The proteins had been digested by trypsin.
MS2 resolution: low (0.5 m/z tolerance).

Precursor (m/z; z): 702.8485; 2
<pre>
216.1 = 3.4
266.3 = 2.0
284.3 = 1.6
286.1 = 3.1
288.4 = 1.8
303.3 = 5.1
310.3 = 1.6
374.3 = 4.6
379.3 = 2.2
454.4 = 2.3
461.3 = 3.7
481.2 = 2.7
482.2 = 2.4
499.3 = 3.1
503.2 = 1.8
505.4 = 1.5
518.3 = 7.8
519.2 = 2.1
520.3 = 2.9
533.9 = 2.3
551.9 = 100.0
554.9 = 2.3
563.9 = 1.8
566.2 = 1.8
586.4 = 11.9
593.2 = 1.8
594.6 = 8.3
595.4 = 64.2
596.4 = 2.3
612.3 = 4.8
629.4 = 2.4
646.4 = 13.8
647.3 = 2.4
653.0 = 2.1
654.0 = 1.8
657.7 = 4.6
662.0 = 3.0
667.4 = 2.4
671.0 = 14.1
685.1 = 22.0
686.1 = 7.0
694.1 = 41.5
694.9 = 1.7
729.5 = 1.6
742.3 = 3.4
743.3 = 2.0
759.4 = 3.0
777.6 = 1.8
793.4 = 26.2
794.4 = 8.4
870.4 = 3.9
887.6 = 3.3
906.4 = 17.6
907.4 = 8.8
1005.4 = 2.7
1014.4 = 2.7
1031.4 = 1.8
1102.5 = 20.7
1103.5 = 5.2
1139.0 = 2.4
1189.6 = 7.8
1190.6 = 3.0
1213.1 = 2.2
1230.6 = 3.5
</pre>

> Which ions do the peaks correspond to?
y4 at 374.3, y5 at 461.3, y6 at 518.3, y7 at 646.4, y8 at 793.4, y9 at 906.4, y11++ at 551.9, y12 at 1189.6, b2 at 216.1, b5 at 499.3, b6 at 612.3, b7 at 759.4, b8 at 887.6, b13 at 1230.6, y7-NH3 at 629.4, y12-H2O++ at 586.4, b5-H2O at 481.2, b7-NH3 at 742.3, b8-NH3 at 870.4, b10-NH3 at 1014.4, y12++ or b6-NH3 at 595.4, b11 or y11 at 1102.5, p-H2O++ at 694.1, y6 M+1 at 519.2, y7 M+1 at 647.3, b7-NH3 M+1 at 743.3, y8 M+1 at 794.4, y9 M+1 at 907.4, y12 M+1 at 1190.6

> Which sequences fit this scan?
TNSPVIM[Oxidation]QGSAGAR
Posterior probability: 0.99
Lower-ranked matches: none in contention

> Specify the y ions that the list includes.
y4, y5, y6, y7, y8, y9, y11 and y12.

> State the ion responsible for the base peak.
The peak at m/z 551.9 is assigned to y11++, which represents the last 11 residues (PVIMQGSAGAR), charge 2+.

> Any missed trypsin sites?
The peptide contains none.